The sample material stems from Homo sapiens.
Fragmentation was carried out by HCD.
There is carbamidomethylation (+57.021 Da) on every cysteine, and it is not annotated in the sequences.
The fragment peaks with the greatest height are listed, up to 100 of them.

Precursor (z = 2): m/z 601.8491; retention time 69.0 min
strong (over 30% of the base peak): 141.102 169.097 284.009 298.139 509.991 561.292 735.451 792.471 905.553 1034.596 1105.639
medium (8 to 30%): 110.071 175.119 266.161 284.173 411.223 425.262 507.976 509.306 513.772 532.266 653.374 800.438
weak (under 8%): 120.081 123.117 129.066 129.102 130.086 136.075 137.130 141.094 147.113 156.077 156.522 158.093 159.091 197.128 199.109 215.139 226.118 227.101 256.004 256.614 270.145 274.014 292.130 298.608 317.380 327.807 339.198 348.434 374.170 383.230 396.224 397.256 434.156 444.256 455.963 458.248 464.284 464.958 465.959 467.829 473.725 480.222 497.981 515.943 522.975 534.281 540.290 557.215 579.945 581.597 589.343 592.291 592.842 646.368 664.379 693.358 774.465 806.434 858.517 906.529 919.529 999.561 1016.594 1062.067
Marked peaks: imm H at 110.071, y1-H2O at 129.102, y1-NH3 at 130.086, a2 at 141.102, y1 at 147.113, b2 at 169.097, int(PQ) at 226.118, y2-H2O at 266.161, a3 at 270.145, y2 at 284.173, b3 at 298.139, a4 at 383.230, int(LGPQ) at 396.224, y3 at 397.256, b4 at 411.223, int(PQLLH) at 589.343, parent-H2O²⁺ at 592.842, b7 at 693.358, y6 at 735.451, y7 at 792.471, b8 at 806.434, y8 at 905.553, b9 at 919.529, y9-H2O at 1016.594, y9 at 1034.596, y10 at 1105.639
Possible sequences:
1. PAELGPQLLHK | 99%
Mods: none
Precursor mass error: +1.4 ppm
Species: Homo sapiens
Observed mass: 1201.684 Da
Order not fixed by the main ion series: P6-Q7